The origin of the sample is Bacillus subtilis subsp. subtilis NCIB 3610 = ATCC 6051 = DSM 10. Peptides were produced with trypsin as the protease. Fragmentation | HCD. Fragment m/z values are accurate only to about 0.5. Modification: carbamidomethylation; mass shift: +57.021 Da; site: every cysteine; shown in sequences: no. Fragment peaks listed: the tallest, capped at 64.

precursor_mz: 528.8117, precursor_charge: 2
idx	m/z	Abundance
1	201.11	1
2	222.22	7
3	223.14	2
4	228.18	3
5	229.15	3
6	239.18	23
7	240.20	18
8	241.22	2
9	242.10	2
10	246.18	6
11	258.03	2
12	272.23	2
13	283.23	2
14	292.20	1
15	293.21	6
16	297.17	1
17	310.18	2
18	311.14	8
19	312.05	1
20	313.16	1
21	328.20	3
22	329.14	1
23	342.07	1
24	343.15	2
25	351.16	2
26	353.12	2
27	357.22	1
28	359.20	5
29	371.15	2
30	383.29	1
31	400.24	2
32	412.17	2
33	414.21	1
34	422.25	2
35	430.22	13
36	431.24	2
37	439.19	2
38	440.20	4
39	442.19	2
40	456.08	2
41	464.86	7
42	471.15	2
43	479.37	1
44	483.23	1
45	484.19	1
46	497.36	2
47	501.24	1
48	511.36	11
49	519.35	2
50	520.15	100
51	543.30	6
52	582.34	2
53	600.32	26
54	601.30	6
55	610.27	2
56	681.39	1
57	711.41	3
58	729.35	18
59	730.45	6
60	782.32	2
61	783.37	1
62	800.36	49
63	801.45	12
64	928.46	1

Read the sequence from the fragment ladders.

With m/z 528.8117 and charge 2+, the precursor has a neutral mass of 1055.609 Da.

Beginning at water plus a proton (19.018), read the y ions from the C-terminus:
y2 246.18: +227.16 = a gap (could be A + R, or K/Q + V, or L/I + N, in either order)
y3 359.20: +113.02 = L/I
y4 430.22: +71.02 = A
y5 543.30: +113.08 = L/I
y6 600.32: +57.02 = G
y7 729.35: +129.03 = E
y8 800.36: +71.01 = A
Gap from the last y ion to MH+: 256.26 = possibly K/Q + K/Q

The steps fix [256.26 Da]AEGLAL[227.16 Da], where a mass stands for residues that they leave open. L is written for L/I.

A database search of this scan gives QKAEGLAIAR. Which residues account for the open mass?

QK accounts for the 256.26 gap (calc. 256.154).
AR accounts for the 227.16 gap (calc. 227.138).
Its calculated mass is 1055.609 Da, and the precursor gives 1055.609.

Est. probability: 99%
Fragment annotation: y2 at 246.18; y3 at 359.20; y4 at 430.22; y5 at 543.30; y6 at 600.32; y7 at 729.35; y8 at 800.36; y9++ at 464.86; b3 at 328.20; y2-H2O at 228.18; y4-H2O at 412.17; y6-H2O at 582.34; y7-H2O at 711.41; b2-H2O at 239.18; b3-NH3 at 311.14; b4-H2O at 439.19; b4-NH3 at 440.20; parent-H2O++ at 520.15; y4 isotope at 431.24; y6 isotope at 601.30; y7 isotope at 730.45; y8 isotope at 801.45